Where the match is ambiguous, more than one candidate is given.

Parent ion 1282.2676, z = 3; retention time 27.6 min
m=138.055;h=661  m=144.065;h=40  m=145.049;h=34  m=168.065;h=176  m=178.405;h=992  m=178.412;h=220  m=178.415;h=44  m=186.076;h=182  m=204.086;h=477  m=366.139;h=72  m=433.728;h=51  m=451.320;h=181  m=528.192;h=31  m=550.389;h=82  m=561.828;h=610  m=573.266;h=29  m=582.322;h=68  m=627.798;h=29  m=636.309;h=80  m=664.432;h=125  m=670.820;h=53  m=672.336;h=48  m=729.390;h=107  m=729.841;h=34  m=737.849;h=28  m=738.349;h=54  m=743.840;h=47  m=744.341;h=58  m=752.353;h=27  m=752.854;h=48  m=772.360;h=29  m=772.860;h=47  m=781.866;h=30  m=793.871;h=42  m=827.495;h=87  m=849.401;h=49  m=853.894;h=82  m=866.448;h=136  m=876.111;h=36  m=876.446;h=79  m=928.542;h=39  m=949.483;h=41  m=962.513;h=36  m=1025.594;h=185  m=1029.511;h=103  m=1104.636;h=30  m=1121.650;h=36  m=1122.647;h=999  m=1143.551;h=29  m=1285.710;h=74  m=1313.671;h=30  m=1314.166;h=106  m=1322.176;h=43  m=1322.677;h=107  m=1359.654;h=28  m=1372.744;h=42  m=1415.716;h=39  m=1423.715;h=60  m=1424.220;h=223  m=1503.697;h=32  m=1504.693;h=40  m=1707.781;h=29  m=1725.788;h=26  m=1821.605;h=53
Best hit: (+304.21)-NYFHYNQSYPPTYNVK(+304.21) with an N-glycan of about 1200 Da, composition not settled, taking the precursor as the M+1 isotope peak
Conf.: good
Next best: none
Measured neutral mass: 3843.781 Da
Assigned peaks:
ion	m/z
y1	451.320
y2	550.389
y3	664.432
y4	827.495
y5	928.542
y6	1025.594
y7	1122.647
y7(2+)	561.828
y8	1285.710
y9	1372.744
b2	582.322
b3	729.390
b4	866.448
b4(2+)	433.728
b5	1029.511
b6	1143.551
b7(2+)	636.309
y7-H2O	1104.636
y13-NH3(2+)	949.483
b7-NH3(2+)	627.798
b8-H2O(2+)	670.820
b9-H2O	1503.697
b9-NH3	1504.693
b9-H2O(2+)	752.353
b11-H2O(2+)	849.401
ox HexNAc fragment	138.055
ox HexNAc fragment	144.065
ox HexNAc-2H2O	168.065
ox HexNAc-H2O	186.076
ox HexNAc	204.086
ox HexHexNAc	366.139
ox Hex2HexNAc	528.192
Y0(2+)	1322.176
Y1(2+)	1423.715
internal PPTYN	573.266
internal PPTYNV	672.336
b9-H2O(2+) M+1	752.854
Y0(2+) M+1	1322.677

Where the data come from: Sample organism: Homo sapiens. Protein digestion was performed with trypsin. For these measurements the instrument was Orbitrap Fusion Lumos and fragmentation was done by HCD.